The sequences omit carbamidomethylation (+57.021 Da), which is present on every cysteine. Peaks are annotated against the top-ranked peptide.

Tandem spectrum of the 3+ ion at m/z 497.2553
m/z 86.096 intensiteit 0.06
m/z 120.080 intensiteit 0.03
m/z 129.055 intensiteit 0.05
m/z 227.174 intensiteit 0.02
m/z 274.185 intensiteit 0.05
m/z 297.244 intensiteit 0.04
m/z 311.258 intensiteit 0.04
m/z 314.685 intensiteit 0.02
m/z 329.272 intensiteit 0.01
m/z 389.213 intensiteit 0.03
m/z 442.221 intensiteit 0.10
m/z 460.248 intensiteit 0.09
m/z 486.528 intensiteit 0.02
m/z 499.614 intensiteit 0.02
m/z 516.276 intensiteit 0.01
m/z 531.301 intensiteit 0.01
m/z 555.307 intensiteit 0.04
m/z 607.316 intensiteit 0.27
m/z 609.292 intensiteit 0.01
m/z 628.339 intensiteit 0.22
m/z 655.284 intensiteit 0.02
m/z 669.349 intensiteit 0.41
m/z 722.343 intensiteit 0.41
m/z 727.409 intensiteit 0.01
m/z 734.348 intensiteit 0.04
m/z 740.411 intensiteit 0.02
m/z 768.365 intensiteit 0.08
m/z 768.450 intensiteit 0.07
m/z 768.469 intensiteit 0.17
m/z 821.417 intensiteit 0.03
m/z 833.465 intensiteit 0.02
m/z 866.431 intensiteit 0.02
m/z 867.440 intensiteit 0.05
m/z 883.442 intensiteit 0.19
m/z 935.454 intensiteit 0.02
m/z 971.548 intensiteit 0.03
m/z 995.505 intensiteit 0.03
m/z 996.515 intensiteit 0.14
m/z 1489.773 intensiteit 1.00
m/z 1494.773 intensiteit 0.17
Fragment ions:
669.349 → b6
722.343 → y6
607.316 → y5
883.442 → b8
442.221 → b4
460.248 → y4
86.096 → imm. L/I
274.185 → y2
555.307 → b5
120.080 → imm. F
389.213 → y3
821.417 → y7
935.454 → y8
Call: RPGMINVDFADVR
Reliability: very strong
PTMs: none
Calculated mass: 1488.7507 Da
Error: -4.5 ppm
Explained intensity: 42%
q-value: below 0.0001
Stretches of unproven order: R1-M4, V12-R13

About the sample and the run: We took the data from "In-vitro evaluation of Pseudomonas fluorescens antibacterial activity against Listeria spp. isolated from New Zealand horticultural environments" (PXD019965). Species of origin: Pseudomonas fluorescens. The sample: material: cells; medium: BHI broth; time: 24 h growth; extract: whole-cell lysate, tryptic digest. Digestion protease: trypsin. The peptides were measured on TripleTOF 6600.